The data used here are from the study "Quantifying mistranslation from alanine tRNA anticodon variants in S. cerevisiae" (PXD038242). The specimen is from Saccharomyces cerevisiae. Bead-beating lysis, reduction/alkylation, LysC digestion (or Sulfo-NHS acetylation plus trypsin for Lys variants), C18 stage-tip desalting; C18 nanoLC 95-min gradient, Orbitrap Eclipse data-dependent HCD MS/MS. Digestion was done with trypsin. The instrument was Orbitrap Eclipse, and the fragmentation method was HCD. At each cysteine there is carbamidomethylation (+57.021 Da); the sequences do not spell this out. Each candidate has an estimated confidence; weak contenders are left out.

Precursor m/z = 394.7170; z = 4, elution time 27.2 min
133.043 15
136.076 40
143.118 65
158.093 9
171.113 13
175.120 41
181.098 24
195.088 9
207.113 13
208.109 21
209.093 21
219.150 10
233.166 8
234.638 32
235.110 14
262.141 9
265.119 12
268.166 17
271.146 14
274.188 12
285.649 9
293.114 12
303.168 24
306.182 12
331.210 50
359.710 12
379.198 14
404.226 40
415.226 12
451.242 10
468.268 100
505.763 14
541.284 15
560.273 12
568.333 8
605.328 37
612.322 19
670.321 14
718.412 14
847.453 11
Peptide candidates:
1) GLQPK[Acetyl]YEIHHGVR 90%
2) [Acetyl]-GLQPKYEIHHGVR 5%
Formula: C71H110N22O19
Calculated monoisotopic mass: 1574.8318 Da
Share of listed intensity explained: 68%
Backbone bonds with an ion: 9 of 12
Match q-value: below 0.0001
From protein: Heat shock protein 104 (HSP104, P31539)
Taxon: Saccharomyces cerevisiae
Order not fixed by the main ion series: G1-L2, Q3-K5
Fragment matches under the best match: 136.076 is imm(Y), 143.118 is a(2), 158.093 is y(1)-NH3, 171.113 is b(2), 175.120 is y(1), 195.088 is int(HG), 234.638 is y(4)++, 265.119 is int(YE-CO), 268.166 is int(PK[Acetyl]), 274.188 is y(2), 293.114 is int(YE), 303.168 is y(5)++, 331.210 is y(3), 359.710 is y(6)++, 379.198 is b(4)-NH3, 415.226 is y(7)-H2O++, 451.242 is y(4)-NH3, 468.268 is y(4), 505.763 is y(8)++, 560.273 is int(PK[Acetyl]YE), 605.328 is y(5), 718.412 is y(6), 847.453 is y(7)